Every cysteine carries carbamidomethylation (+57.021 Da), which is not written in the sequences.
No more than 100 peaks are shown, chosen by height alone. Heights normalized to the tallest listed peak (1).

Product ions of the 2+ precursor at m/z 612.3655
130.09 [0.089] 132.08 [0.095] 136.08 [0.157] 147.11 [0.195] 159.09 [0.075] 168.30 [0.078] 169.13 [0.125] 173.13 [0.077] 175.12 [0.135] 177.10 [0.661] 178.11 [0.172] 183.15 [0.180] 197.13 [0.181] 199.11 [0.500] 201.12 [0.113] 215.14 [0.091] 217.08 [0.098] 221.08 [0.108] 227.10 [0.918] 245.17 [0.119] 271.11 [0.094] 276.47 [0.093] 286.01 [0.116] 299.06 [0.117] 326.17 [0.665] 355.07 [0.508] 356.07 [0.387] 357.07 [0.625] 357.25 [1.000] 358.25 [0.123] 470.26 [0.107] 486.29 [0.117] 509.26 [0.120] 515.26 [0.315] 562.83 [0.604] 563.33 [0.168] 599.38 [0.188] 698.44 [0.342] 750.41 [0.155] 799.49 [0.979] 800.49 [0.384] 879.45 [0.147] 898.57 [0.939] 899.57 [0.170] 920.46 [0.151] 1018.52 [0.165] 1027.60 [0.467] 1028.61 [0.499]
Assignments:
* 130.09 = y(1)-NH3
* 147.11 = y(1)
* 169.13 = a(2)
* 173.13 = internal VT-CO
* 197.13 = b(2)
* 199.11 = internal PE-CO
* 201.12 = internal VT
* 227.10 = internal PE
* 326.17 = b(3)
* 357.25 = y(3)
* 358.25 = y(3) 13C
* 486.29 = y(4)
* 562.83 = y(10)(2+)
* 563.33 = y(10)(2+) 13C
* 599.38 = y(5)
* 698.44 = y(6)
* 799.49 = y(7)
* 800.49 = y(7) 13C
* 898.57 = y(8)
* 899.57 = y(8) 13C
* 1027.60 = y(9)
* 1028.61 = y(9) 13C
First choice: VPEVTVLEPLK
Conf.: near certain
Calculated monoisotopic mass: 1222.7173 Da; Bonds covered: 9 of 10; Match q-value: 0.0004; Source protein: Obscurin (Obscn, A2AAJ9); Species: Mus musculus; Measured neutral mass: 1222.716 Da; Residues the ladder does not order: P9-L10

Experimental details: Taxonomy: Mus musculus. enzyme=trypsin. The data come from Q Exactive.